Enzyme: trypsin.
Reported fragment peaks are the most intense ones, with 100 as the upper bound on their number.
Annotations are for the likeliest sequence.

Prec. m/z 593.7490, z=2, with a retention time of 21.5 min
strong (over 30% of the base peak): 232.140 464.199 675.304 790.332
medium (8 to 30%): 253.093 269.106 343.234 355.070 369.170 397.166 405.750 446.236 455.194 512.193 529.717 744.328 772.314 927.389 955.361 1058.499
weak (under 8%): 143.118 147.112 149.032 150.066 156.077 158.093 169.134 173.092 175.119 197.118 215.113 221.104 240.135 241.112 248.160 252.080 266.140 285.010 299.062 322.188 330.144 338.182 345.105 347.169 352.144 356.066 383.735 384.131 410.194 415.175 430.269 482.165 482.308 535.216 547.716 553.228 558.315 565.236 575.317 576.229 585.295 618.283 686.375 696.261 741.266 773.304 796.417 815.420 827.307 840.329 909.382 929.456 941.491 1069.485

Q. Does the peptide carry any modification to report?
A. Yes, this peptide carries deamidation on N5.

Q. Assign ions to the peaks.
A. 175.12 [y1] | 232.14 [y2] | 347.17 [y3] | 446.24 [y4] | 618.28 [y6] | 675.30 [y7] | 790.33 [y8] | 927.39 [y9] | 464.20 [y9^2] | 529.72 [y10^2] | 565.24 [y11^2] | 397.17 [b4] | 512.19 [b5] | 741.27 [b8] | 840.33 [b9] | 955.36 [b10] | 158.09 [y1-NH3] | 215.11 [y2-NH3] | 330.14 [y3-NH3] | 772.31 [y8-H2O] | 773.30 [y8-NH3] | 909.38 [y9-H2O] | 455.19 [y9-H2O^2] | 369.17 [a4] | 241.11 [int(MH-CO)] | 253.09 [int(HN(+0.98))] | 269.11 [int(MH)] | 345.11 [int(N(+0.98)GGD)] | 384.13 [int(MHN(+0.98))]

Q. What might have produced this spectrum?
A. GAMHN(+0.98)GGDVDGR
Posterior probability: 0.99

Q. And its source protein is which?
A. Cleavage and polyadenylation specificity factor subunit 2 (CPSF100, Q9LKF9), residues 498 to 509; the same sequence is also encoded elsewhere (other genes: 2).

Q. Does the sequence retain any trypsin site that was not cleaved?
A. Missed cleavages: none.